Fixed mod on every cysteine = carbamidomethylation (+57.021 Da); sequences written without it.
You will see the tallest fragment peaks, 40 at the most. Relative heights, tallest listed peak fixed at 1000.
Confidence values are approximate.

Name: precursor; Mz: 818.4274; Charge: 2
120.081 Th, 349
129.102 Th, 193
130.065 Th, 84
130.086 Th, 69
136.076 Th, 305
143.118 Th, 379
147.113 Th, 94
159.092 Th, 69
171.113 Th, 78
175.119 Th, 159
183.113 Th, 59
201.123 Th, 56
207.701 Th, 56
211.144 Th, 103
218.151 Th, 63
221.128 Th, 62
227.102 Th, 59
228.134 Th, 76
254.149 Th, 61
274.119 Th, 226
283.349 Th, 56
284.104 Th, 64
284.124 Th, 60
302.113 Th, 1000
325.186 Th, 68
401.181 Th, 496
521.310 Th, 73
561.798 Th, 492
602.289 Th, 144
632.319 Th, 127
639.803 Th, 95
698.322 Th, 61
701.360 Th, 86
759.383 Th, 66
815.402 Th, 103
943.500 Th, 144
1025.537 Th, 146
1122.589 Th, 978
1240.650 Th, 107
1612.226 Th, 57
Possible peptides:
1. DWVIPPINVPENSR (secure)
Mods: none; Precursor mass error: -0.9 ppm; Explained intensity: 62%; Bond coverage: 8 of 13; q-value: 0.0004; Residues whose order the peaks leave open: D1-W2, P6-I7, P10-S13
Identified fragments: {"b2": 302.113, "y10": 1122.589, "b3": 401.181, "y10++": 561.798, "a2": 274.119, "y1": 175.119, "y9": 1025.537, "y5": 602.289, "IP internal": 211.144, "y7": 815.402, "y6": 701.360, "IN internal": 228.134, "PPINV internal": 521.310, "immonium W": 159.092, "PIN internal": 325.186, "b2-H2O": 284.104, "PE internal": 227.102}

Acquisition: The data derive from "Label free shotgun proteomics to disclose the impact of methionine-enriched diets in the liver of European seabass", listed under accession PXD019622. Species of origin: Dicentrarchus labrax. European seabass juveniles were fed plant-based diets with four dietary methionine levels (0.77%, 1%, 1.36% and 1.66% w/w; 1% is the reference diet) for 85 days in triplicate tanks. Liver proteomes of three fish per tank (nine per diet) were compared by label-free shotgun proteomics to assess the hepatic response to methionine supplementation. Conditions of this sample: material: liver; time: 85 days of feeding. The enzyme used for digestion was trypsin. Data acquired on Q Exactive.